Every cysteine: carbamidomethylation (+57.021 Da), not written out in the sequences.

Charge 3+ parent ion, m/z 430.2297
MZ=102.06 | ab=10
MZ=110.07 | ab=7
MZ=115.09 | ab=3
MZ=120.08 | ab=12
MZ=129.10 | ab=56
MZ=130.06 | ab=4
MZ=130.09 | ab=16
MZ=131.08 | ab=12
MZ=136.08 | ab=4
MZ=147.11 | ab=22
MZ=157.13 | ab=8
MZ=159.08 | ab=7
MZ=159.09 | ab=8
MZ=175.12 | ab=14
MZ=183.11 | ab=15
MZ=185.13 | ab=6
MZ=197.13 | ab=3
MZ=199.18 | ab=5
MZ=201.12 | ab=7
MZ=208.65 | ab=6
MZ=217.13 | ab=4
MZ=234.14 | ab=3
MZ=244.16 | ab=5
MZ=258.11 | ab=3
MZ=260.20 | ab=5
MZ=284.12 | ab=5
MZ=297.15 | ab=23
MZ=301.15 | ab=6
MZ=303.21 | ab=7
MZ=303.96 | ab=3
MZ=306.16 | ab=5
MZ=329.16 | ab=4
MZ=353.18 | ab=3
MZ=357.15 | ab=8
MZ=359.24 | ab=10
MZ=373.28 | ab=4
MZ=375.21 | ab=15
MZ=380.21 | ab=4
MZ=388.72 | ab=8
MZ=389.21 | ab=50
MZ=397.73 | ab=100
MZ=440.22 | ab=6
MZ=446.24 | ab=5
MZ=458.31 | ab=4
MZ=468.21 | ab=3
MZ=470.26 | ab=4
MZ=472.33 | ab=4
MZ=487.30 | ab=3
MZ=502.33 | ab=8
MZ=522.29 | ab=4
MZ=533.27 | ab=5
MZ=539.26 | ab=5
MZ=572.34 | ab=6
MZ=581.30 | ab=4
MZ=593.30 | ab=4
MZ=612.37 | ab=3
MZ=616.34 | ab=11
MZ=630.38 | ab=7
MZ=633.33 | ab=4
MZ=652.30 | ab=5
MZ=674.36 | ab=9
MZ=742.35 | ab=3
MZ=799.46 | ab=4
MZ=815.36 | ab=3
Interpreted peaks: y1 (147.11), y3 (375.21), y4 (446.24), y6 (674.36), b3 (301.15), y1-H2O (129.10), y1-NH3 (130.09), b3-NH3 (284.12), immonium W (159.09)
Top candidate: KGDWKDLAPMK
Certainty: 0.90
Monoisotopic mass: 1287.6645 Da
Error: +2.1 ppm
Backbone bonds with an ion: 5 of 10
From protein: Kelch-like protein 41 (Klhl41, A2AUC9)
Residues: 472-482
Taxon: Mus musculus
Observed mass: 1287.667 Da
Stretches of unproven order: K1-D3, W4-K5, D6-L7, P9-M10

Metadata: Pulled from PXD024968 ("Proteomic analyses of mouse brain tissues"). The sample material stems from Mus musculus. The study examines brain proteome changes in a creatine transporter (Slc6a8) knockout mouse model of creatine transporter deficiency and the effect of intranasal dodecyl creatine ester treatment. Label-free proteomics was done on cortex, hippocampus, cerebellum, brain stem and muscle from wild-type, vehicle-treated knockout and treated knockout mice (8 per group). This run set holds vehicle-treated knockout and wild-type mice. The proteins were cleaved with trypsin. MS instrument: Q Exactive HF | fragmentation: HCD.